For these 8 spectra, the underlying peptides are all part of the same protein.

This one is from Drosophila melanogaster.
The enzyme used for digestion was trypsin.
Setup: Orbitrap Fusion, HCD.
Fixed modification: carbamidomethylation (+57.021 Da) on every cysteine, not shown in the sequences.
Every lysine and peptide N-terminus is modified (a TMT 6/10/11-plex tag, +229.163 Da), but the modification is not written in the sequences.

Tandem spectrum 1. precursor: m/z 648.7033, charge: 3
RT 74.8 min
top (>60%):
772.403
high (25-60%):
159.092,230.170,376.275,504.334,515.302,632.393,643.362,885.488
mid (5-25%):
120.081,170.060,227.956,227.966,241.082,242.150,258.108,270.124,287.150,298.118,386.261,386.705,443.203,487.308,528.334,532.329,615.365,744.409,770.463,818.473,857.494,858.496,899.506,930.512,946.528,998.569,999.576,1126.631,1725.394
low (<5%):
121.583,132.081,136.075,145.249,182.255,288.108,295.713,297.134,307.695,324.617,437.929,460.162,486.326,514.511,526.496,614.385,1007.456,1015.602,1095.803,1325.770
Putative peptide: GVEQELIQWQQK (confidence 0.99)
Peak identities:
159.09 Imm-W
230.17 whole tag
242.15 int. IQ
258.11 int. EQ
376.28 y1
386.26 b2
443.20 int. QWQ
486.33 y2-H2O
487.31 a3
504.33 y2
515.30 b3
614.39 y3-H2O
615.37 y3-NH3
632.39 y3
643.36 b4
744.41 a5
772.40 b5
818.47 y4
857.49 a6
885.49 b6
946.53 y5
998.57 b7
1126.63 b8

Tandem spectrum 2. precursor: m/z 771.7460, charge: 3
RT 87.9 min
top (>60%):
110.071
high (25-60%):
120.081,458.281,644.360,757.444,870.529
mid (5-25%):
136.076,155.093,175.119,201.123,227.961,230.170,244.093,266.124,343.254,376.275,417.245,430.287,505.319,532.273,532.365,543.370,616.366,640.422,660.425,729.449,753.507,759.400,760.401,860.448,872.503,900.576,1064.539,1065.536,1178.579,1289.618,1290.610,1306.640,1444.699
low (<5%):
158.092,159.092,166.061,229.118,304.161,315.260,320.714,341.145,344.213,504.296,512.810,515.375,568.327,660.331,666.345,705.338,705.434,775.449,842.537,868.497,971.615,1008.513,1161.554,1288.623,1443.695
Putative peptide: LDWLIHQNGFTVQDIER (confidence 0.99)
Peak identities:
110.07 Imm-H
120.08 Imm-F
158.09 y1-NH3
159.09 Imm-W
175.12 y1
201.12 int. TV
229.12 int. DI
230.17 whole tag
244.09 int. QD
266.12 int. HQ
304.16 y2
315.26 a1
343.25 b1
417.25 y3
430.29 a2
458.28 b2
504.30 b6²⁺
532.27 y4
568.33 b7²⁺
616.37 a3
644.36 b3
660.33 y5
729.45 a4
757.44 b4
759.40 y6
842.54 a5
860.45 y7
870.53 b5
1064.54 y9
1065.54 y9+i
1161.55 y10-NH3
1178.58 y10
1288.62 y11-H2O
1289.62 y11-NH3
1306.64 y11
1443.70 y12
1444.70 y12+i

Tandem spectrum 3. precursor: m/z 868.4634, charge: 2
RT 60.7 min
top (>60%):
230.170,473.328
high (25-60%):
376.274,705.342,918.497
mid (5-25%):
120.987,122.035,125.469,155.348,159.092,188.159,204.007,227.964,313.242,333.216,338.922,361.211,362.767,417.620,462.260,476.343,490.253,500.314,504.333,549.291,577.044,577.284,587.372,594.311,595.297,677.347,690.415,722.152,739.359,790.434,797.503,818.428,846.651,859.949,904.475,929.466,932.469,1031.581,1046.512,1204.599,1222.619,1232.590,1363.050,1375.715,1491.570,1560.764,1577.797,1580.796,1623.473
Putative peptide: MESQLNNWQK (confidence 0.99)
Peak identities:
159.09 Imm-W
230.17 whole tag
333.22 a1
361.21 b1
376.27 y1
462.26 a2
490.25 b2
504.33 y2
549.29 a3
577.28 b3
677.35 a4
690.42 y3
705.34 b4
790.43 a5
818.43 b5
859.95 parent-NH3²⁺
904.48 a6
918.50 y5
932.47 b6
1031.58 y6
1046.51 b7
1204.60 a8
1232.59 b8
1375.72 y9

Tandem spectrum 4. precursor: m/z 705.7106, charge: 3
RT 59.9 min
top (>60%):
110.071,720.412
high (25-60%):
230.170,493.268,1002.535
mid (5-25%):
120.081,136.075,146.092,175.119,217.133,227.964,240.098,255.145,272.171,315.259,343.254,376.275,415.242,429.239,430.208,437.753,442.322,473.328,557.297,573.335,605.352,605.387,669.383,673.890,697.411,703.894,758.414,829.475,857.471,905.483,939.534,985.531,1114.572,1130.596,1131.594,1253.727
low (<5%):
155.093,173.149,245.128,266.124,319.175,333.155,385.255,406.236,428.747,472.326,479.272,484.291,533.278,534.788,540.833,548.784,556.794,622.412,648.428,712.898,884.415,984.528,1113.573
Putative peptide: LVYDHQQPFGQSTIPR (confidence 0.99)
Peak identities:
110.07 Imm-H
120.08 Imm-F
136.08 Imm-Y
175.12 y1
217.13 int. PF-CO
230.17 whole tag
245.13 int. PF
255.15 y2-NH3
266.12 int. HQ
272.17 y2
315.26 a1
333.16 int. FGQ
343.25 b1
385.26 y3
429.24 b5²⁺
430.21 int. QPFG
442.32 b2
493.27 b6²⁺
548.78 b7-NH3²⁺
556.79 y10-H2O²⁺
557.30 b7²⁺
573.34 y5
605.39 b3
720.41 b4
758.41 y7
829.48 a5
857.47 b5
905.48 y8
984.53 y9-H2O
985.53 b6
1002.54 y9
1130.60 y10

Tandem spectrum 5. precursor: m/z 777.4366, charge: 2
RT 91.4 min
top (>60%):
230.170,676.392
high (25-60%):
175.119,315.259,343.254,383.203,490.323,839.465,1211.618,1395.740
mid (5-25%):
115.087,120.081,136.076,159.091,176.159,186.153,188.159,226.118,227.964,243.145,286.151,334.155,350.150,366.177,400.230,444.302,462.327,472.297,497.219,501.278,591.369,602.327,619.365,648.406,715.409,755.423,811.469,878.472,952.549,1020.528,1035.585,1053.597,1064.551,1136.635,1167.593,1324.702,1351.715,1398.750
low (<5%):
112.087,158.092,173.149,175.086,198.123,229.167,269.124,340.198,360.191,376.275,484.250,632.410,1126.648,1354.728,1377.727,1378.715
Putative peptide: LFWYLTTPQR (confidence 0.99)
Peak identities:
112.09 Imm-R-NH3
120.08 Imm-F
136.08 Imm-Y
158.09 y1-NH3
159.09 Imm-W
175.12 y1
198.12 int. PQ-CO
226.12 int. PQ
230.17 whole tag
286.15 y2-NH3
315.26 a1
334.16 int. FW
343.25 b1
350.15 int. WY
383.20 y3-NH3
400.23 y3
462.33 a2
484.25 y4-NH3
490.32 b2
497.22 int. FWY
501.28 y4
602.33 y5
648.41 a3
715.41 y6
811.47 a4
839.47 b4
878.47 y7
952.55 b5
1035.59 b6-H2O
1053.60 b6
1064.55 y8
1136.64 b7-H2O
1211.62 y9

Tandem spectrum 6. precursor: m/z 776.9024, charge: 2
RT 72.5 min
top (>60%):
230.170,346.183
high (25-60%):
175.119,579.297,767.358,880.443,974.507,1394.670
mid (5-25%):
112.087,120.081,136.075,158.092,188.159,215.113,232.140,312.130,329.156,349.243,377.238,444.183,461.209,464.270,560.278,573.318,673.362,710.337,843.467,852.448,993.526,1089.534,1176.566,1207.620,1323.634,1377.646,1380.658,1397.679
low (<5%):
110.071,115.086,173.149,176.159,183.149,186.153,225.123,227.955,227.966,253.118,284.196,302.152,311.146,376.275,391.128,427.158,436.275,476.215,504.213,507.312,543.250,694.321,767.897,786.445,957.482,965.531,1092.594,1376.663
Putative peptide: FSDMGLIVDNGR (confidence 0.99)
Peak identities:
112.09 Imm-R-NH3
120.08 Imm-F
158.09 y1-NH3
175.12 y1
215.11 y2-NH3
230.17 whole tag
232.14 y2
284.20 int. GLI
302.15 int. MGL
329.16 y3-NH3
346.18 y3
349.24 a1
377.24 b1
391.13 int. SDMG
436.28 a2
444.18 y4-NH3
461.21 y4
464.27 b2
543.25 y5-NH3
560.28 y5
579.30 b3
673.36 y6
710.34 b4
767.36 b5
767.90 parent-H2O²⁺
786.45 y7
843.47 y8
852.45 a6
880.44 b6
957.48 y9-NH3
965.53 a7
974.51 y9
993.53 b7
1089.53 y10
1092.59 b8
1176.57 y11
1207.62 b9

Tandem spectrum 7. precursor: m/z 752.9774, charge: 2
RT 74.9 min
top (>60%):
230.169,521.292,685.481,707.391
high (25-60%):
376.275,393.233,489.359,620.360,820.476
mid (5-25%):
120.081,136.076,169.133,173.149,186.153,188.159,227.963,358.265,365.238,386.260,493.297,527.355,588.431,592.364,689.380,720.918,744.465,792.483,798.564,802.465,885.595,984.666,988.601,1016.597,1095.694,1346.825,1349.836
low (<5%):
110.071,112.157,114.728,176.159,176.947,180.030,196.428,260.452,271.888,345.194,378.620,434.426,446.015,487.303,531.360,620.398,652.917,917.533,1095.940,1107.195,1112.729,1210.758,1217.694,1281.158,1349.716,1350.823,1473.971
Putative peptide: YQVSLPVLK (confidence 0.99)
Peak identities:
136.08 Imm-Y
230.17 whole tag
358.27 y1-H2O
365.24 a1
376.28 y1
393.23 b1
489.36 y2
493.30 a2
521.29 b2
588.43 y3
592.36 a3
620.36 b3
685.48 y4
689.38 b4-H2O
707.39 b4
744.47 parent-NH3²⁺
792.48 a5
798.56 y5
802.47 b5-H2O
820.48 b5
885.60 y6
917.53 b6
984.67 y7
988.60 a7
1016.60 b7
1095.69 y8-NH3
1112.73 y8

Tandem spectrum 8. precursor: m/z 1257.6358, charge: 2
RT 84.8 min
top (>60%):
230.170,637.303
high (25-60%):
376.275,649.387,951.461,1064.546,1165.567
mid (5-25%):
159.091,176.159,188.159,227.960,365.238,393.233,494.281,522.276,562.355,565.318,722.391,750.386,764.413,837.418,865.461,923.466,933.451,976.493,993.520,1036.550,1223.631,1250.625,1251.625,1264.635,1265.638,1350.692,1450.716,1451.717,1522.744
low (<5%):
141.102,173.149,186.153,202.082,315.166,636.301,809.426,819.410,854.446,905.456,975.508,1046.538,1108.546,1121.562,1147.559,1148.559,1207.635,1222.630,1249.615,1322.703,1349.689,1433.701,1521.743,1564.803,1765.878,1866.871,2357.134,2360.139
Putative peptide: YEDISNIWVGDQTDSWK (confidence 0.99)
Peak identities:
159.09 Imm-W
202.08 int. SN
230.17 whole tag
315.17 int. ISN
365.24 a1
376.28 y1
393.23 b1
494.28 a2
522.28 b2
562.36 y2
637.30 b3
649.39 y3
722.39 a4
750.39 b4
764.41 y4
809.43 a5
819.41 b5-H2O
837.42 b5
865.46 y5
923.47 a6
933.45 b6-H2O
951.46 b6
975.51 y6-H2O
976.49 y6-NH3
993.52 y6
1036.55 a7
1046.54 b7-H2O
1064.55 b7
1108.55 y7
1147.56 y8-H2O
1148.56 y8-H2O+i
1165.57 y8
1222.63 a8
1223.63 a8+i
1250.63 b8
1251.63 b8+i
1264.64 y9
1265.64 y9+i
1349.69 b9
1433.70 y10-NH3
1450.72 y10
1451.72 y10+i
1521.74 b11
1522.74 b11+i

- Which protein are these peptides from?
  Tiggrin (Tig, Q9VMD9).